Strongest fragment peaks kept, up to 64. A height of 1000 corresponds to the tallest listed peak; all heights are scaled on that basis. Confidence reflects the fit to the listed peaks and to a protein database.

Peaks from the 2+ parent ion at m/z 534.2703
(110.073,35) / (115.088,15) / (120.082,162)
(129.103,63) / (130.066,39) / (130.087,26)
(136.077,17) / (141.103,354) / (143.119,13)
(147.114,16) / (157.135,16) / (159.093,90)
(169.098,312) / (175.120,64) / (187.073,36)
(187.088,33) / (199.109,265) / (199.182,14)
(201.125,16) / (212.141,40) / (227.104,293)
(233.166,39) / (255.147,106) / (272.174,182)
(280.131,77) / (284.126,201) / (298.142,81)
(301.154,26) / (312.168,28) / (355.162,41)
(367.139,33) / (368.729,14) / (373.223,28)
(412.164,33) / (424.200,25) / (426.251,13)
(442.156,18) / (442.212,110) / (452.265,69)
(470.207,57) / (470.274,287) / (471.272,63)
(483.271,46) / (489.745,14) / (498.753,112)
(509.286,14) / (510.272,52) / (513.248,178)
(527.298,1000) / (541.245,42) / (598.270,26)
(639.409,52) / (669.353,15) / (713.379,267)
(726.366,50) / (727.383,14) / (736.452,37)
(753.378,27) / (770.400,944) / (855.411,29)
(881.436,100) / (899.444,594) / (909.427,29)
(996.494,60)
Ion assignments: 175.120 y1; 272.174 y2; 373.223 y3; 470.274 y4; 527.298 y5; 713.379 y6; 770.400 y7; 899.444 y8; 996.494 y9; 498.753 y9^2; 169.098 b2; 298.142 b3; 355.162 b4; 541.245 b5; 598.270 b6; 255.147 y2-NH3; 452.265 y4-H2O; 509.286 y5-H2O; 510.272 y5-NH3; 753.378 y7-NH3; 881.436 y8-H2O; 489.745 y9-H2O^2; 280.131 b3-H2O; 141.103 a2; 513.248 a5; 187.073 internal EG; 199.109 internal PT; 227.104 internal PE; 284.126 internal PEG; 442.212 internal WGPT; 470.207 internal PEGW; 159.093 imm W
Call: APEGWGPTPR
Confidence: firm
Next best: none close
Modified residues: none
Calculated monoisotopic mass: 1066.5196 Da
Precursor mass error: +6.0 ppm
Matched intensity: 85%
Protein's organism: Homo sapiens
Residues the ladder does not order: none

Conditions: Species: Homo sapiens. Fragmentation type: HCD.